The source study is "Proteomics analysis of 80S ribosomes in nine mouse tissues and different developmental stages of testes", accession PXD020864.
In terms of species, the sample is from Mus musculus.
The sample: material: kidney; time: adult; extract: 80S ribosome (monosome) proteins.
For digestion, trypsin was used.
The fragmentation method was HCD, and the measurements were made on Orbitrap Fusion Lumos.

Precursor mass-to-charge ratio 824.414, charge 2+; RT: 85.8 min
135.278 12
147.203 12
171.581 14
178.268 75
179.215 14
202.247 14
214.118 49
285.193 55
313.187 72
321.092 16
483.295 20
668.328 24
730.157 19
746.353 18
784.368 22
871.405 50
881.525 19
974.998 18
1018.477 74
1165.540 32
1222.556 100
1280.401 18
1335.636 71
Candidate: (carb)-LGVLGFFSTGDQHAR
Confidence: 85%
Close rivals: none of these - 15%
Molecular formula: C73H110N22O22 | Monoisotopic mass: 1646.8165 Da | Cleavages seen: 7 of 14 | Neutral mass: 1646.813 Da | Order not shown by the fragments: L1-G2, T9-R15
Fragment matches: 214.118 -> b_2 | 285.193 -> a_3 | 313.187 -> b_3 | 483.295 -> b_5 | 668.328 -> y_12²⁺ | 784.368 -> y_7 | 871.405 -> y_8 | 1018.477 -> y_9 | 1165.540 -> y_10 | 1222.556 -> y_11 | 1335.636 -> y_12